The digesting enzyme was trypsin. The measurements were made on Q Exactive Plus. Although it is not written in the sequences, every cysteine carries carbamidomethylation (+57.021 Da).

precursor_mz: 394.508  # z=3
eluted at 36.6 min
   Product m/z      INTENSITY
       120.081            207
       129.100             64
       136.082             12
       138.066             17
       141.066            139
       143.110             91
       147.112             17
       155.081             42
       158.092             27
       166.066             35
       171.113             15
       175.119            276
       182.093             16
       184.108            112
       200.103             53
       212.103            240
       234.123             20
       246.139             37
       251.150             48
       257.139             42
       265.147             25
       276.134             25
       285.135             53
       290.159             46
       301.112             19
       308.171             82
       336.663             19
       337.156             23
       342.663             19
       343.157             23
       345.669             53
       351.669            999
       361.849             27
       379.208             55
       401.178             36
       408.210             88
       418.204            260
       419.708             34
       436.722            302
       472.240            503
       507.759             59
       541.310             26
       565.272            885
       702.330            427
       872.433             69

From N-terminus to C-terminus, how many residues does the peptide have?
10 residues in total.

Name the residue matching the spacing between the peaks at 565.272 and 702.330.
Observed difference: 137.058. Matching residue: histidine (H). Residue mass: 137.059.

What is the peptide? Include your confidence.
#1 S[Phospho]AAGLHFQDR (confident, 99%)

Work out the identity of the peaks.
| m/z | ion |
|---|---|
| 120.081 | imm(F) |
| 141.066 | b2-H3PO4 |
| 158.092 | y1-NH3 |
| 171.113 | internal-GL |
| 175.119 | y1 |
| 200.103 | internal-AAG |
| 212.103 | b3-H3PO4 |
| 251.150 | internal-LH |
| 257.139 | internal-HF-CO |
| 276.134 | internal-FQ |
| 285.135 | internal-HF |
| 308.171 | internal-GLH |
| 342.663 | y5-H2O^2 |
| 343.157 | y5-NH3^2 |
| 351.669 | y5^2 |
| 361.849 | precursor-H3PO4^3 |
| 379.208 | internal-AGLH |
| 401.178 | y3-NH3 |
| 408.210 | y6^2 |
| 418.204 | y3 |
| 436.722 | y7^2 |
| 472.240 | y8^2 |
| 507.759 | y9^2 |
| 565.272 | y4 |
| 702.330 | y5 |
| 872.433 | y7 |

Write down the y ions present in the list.
y1, y3, y4, y5, y6, y7, y8 and y9.

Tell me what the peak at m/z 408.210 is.
The peak at m/z 408.210 is y6^2: the last 6 residues (LHFQDR), charge 2+.

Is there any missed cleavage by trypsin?
Zero missed sites.